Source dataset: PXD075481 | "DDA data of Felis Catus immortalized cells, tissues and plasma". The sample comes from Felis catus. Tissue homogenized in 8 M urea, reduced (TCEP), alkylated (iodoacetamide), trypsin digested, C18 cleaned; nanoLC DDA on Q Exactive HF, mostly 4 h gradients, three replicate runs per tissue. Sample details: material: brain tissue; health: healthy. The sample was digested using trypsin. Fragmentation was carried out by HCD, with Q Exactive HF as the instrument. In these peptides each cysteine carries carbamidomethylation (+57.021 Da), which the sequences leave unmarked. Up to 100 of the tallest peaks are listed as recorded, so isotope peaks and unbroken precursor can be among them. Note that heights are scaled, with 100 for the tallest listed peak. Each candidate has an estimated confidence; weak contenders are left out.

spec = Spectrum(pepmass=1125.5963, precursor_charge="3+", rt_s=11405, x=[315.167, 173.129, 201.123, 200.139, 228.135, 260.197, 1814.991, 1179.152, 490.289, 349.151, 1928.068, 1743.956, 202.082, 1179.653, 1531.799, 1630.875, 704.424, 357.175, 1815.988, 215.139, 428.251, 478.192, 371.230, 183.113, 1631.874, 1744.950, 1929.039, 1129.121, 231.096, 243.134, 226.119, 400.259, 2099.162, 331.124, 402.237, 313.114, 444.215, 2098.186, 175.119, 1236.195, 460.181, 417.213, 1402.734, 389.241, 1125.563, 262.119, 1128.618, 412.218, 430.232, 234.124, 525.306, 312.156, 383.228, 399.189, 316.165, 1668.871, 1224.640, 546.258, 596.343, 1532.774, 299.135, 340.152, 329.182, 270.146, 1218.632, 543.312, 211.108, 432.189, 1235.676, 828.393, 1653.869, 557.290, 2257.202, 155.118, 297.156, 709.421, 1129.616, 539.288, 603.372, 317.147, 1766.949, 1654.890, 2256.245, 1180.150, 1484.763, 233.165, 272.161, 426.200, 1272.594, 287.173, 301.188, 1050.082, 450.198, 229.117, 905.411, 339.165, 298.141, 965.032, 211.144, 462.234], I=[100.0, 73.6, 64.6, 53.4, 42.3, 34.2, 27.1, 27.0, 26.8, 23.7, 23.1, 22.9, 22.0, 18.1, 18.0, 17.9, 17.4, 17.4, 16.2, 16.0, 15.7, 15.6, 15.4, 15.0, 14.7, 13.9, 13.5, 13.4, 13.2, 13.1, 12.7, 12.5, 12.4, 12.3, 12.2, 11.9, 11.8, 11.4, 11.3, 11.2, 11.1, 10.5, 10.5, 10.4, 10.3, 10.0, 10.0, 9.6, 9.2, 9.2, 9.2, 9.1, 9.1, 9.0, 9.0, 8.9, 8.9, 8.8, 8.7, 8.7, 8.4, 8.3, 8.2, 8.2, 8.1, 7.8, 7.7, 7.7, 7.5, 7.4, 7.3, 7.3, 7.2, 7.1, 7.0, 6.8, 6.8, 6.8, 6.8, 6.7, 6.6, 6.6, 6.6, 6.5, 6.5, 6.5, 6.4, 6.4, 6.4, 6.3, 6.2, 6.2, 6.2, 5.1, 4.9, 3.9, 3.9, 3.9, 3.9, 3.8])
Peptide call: SLNIESNFITGTGILALVEALRENDTLTEIK
Confidence in the match: near certain
Alternative assignments: nothing close
Mods: none; Chemical formula: C148H248N38O51; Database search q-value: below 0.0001; Observed mass: 3373.767 Da
Explained peaks:
260.20,y2+
389.24,y3+
490.29,y4+
603.37,y5+
704.42,y6+
1218.63,y10+
1531.80,y13+
1630.88,y14+
1743.96,y15+
1814.99,y16+
1928.07,y17+
2098.19,y19+
2256.25,y21+
1128.62,y21++
1179.15,y22++
201.12,b2+
315.17,b3+
428.25,b4+
557.29,b5+
371.23,y3-H2O+
183.11,b2-H2O+
297.16,b3-H2O+
298.14,b3-NH3+
539.29,b5-H2O+
173.13,a2+
287.17,a3+
200.14,int. LN-CO
202.08,int. SN
211.11,int. VE-H2O
215.14,int. IT
228.14,int. LN
229.12,int. VE
231.10,int. TE
234.12,int. NF-CO
243.13,int. IE
262.12,int. NF
272.16,int. ITG
313.11,int. ESN-H2O
317.15,int. TGTG
329.18,int. GTGI
331.12,int. ESN
339.17,int. NIE-H2O
349.15,int. SNF
357.18,int. NIE
462.23,int. SNFI
478.19,int. ESNF
1129.12,y21++ iso1
1129.62,y21++ iso2
1179.65,y22++ iso1
1180.15,y22++ iso2
1631.87,y14+ iso1
1744.95,y15+ iso1
1815.99,y16+ iso1